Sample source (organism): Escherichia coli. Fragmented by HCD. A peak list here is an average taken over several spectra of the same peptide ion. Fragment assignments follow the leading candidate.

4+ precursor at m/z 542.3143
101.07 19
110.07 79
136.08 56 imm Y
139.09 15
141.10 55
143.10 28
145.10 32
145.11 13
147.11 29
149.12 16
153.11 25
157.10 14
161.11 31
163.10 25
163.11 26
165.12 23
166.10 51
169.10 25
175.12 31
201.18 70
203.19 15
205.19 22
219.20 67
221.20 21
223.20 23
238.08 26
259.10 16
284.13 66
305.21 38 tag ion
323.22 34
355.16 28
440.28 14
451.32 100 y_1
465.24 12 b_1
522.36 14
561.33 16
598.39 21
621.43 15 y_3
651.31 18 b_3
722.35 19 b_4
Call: [+304.2054]-C[+57.0215]ADAVK[+304.2054]EYGIK[+304.2054]
Confidence: confident
Other contenders: none found
Modified residues: an iTRAQ 8-plex tag on the N-terminus, carbamidomethylation on C1, an iTRAQ 8-plex tag on K6 and an iTRAQ 8-plex tag on K11; Formula: C75[13C]21H160N23[15N]3O27S; Protein: Small ribosomal subunit protein uS11 (rpsK, P0A7R9); Location: 70-80; Organism: Escherichia coli; Residues whose order the peaks leave open: A2-D3, V5-Y8, G9-I10